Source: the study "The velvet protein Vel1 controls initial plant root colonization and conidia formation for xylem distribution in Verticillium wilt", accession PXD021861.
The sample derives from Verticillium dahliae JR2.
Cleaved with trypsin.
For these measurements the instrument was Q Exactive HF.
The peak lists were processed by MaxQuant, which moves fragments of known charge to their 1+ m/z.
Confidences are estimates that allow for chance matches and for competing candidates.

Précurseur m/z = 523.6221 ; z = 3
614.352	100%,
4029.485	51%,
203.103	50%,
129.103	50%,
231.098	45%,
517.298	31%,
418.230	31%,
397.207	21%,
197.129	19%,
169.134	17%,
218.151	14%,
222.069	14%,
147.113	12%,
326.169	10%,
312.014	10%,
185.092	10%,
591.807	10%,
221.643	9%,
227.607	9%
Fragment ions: y1 +K (147.113), y2 +A (218.151), y4 +AE (418.230), y5 +V (517.298), y6 +P (614.352), b2 +TE (231.098), y1-H2O (129.103), a2 (203.103), PV-CO internal (169.134), PV internal (197.129), PVE internal (326.169), PVEA internal (397.207)
Plausible peptides:
* TEVKPVEATPVAEAK, 0.90
Mods: none
Chemical formula: C69H117N17O24
Theoretical neutral mass: 1567.8457 Da
Matched intensity: 78%
Cleavages seen: 6 of 14
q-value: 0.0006
Order not fixed by the main ion series: T1-E2, V3-T9, A12-E13